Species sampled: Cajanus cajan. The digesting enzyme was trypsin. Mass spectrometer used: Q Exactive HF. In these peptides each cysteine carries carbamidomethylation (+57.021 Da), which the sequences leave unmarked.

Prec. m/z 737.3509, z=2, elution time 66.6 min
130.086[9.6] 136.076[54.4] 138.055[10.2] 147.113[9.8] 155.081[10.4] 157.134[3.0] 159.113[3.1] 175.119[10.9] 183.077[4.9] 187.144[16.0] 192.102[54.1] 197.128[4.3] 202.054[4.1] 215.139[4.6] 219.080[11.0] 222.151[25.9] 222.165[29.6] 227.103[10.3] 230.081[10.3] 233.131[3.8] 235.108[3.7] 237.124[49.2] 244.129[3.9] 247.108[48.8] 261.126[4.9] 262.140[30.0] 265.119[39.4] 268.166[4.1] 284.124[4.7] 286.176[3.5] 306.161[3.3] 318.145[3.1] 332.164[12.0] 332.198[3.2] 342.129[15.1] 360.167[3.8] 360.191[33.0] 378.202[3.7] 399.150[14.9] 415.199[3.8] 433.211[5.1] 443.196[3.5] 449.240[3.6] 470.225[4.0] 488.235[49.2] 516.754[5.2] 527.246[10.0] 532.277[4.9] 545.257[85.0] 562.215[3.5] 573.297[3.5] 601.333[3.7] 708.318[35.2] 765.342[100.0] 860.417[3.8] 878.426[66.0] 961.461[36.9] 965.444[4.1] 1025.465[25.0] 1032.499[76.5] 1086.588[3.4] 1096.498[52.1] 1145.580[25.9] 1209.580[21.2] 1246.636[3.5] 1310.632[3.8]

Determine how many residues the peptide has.
Number of residues: 13.

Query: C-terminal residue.
The residue is lysine (K).

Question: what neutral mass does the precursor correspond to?
The neutral mass is 1472.687 Da, from (m/z − 1.00728) × 2.

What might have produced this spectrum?
  YTIAM(ox)LGYGPEDK - secure, 99%

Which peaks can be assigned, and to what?
130.09	y1-NH3
136.08	imm. Y
147.11	y1
155.08	int(GP)
187.14	int(TI-CO)
197.13	int(TI-H2O)
215.14	int(TI)
219.08	int(AM(ox))
227.10	int(PE)
233.13	int(M(ox)L-CO)
237.12	a2
244.13	y2-H2O
247.11	b2-H2O
261.13	int(M(ox)L)
262.14	y2
265.12	b2
268.17	int(TIA-H2O)
284.12	int(GPE)
286.18	int(TIA)
318.15	int(YGP)
332.16	int(IAM(ox))
342.13	int(PED)
360.19	b3-H2O
378.20	b3
399.15	int(GPED)
433.21	int(TIAM(ox))
449.24	b4
470.23	y4-H2O
488.24	y4
527.25	y5-H2O
532.28	b5-CH4SO
545.26	y5
708.32	y6
765.34	y7
860.42	y8-H2O
878.43	y8
961.46	y9-CH4SO
1025.47	y9
1032.50	y10-CH4SO
1096.50	y10
1145.58	y11-CH4SO
1209.58	y11
1246.64	y12-CH4SO
1310.63	y12

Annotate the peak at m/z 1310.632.
m/z 1310.632 is identified as y12, representing the last 12 residues (TIAMLGYGPEDK), charge 1+.

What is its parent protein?
Lactoylglutathione lyase (KK1_016150, A0A151T3M1), residues 257 to 269.